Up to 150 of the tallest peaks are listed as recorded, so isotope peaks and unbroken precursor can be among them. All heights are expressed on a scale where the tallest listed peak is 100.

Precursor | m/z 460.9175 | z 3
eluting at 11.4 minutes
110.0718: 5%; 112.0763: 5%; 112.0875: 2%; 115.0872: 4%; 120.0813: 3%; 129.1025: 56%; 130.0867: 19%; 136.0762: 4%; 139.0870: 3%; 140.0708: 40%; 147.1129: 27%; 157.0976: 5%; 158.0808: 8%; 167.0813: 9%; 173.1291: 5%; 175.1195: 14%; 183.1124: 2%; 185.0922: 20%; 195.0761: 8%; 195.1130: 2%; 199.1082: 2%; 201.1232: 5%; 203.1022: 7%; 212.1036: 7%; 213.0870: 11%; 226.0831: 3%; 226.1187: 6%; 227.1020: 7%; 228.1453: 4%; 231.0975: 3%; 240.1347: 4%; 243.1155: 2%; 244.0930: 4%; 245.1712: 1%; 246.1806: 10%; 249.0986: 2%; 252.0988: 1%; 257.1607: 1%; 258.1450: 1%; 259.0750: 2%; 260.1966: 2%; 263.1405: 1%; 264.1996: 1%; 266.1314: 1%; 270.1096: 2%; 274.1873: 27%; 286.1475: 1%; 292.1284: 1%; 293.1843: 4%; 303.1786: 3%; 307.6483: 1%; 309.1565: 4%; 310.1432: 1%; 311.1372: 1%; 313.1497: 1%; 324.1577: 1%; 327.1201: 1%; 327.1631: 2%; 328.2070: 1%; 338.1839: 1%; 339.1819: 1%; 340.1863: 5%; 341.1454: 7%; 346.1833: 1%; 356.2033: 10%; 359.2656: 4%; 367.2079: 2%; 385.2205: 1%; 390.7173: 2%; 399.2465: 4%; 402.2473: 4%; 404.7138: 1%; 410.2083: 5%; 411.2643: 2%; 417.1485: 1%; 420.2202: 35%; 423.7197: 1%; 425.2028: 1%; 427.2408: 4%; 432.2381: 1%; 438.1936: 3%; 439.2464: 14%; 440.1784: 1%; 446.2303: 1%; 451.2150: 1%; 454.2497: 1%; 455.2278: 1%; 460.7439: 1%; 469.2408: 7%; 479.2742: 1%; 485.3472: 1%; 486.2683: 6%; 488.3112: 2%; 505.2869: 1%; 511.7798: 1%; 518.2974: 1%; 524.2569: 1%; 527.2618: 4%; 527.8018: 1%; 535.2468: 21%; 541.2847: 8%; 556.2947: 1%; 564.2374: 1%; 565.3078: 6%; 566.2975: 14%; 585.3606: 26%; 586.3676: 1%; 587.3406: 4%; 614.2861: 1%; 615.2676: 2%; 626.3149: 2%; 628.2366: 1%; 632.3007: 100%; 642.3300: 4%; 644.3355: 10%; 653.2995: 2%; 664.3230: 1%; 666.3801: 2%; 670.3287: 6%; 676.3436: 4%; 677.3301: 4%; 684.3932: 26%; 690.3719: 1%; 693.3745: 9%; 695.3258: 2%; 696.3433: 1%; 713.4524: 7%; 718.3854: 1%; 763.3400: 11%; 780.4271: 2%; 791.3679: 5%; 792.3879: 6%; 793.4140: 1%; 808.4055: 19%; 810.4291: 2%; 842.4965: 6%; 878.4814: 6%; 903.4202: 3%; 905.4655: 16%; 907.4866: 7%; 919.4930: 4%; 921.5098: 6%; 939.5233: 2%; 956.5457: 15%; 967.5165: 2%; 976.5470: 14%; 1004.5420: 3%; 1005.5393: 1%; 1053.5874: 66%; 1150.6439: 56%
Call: ETPPNEKPEIVK, probability 0.99
Modifications: none
Chemical formula: C61H101N15O21
Monoisotopic mass: 1379.7296 Da
Share of listed intensity explained: 35%
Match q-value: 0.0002
From protein: 40S ribosomal protein S15 (551644, A0A7M7TFW1)
Observed mass: 1379.731 Da
Order not shown by the fragments: E1-T2
Peak assignments: 129.1025 (y(1)-18); 130.0867 (y(1)-17); 147.1129 (y(1)); 203.1022 (a(2)); 213.0870 (b(2)-18); 231.0975 (b(2)); 246.1806 (y(2)); 293.1843 (y(5)^2); 309.1565 (PPN internal); 310.1432 (b(3)-18); 340.1863 (PEI internal); 341.1454 (PNE internal); 359.2656 (y(3)); 425.2028 (b(4)); 469.2408 (PNEK internal); 488.3112 (y(4)); 518.2974 (y(9)-18^2); 566.2975 (PPNEK internal); 585.3606 (y(5)); 586.3676 (y(5) 13C); 713.4524 (y(6)); 842.4965 (y(7)); 939.5233 (y(8)-17); 956.5457 (y(8)); 1053.5874 (y(9)); 1150.6439 (y(10))

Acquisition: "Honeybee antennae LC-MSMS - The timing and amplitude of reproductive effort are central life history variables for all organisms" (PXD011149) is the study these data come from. Species of origin: Apis mellifera. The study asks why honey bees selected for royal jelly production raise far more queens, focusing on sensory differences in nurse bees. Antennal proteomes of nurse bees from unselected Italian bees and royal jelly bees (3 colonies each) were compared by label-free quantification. Digestion enzyme: trypsin. Spectrometer: Q Exactive.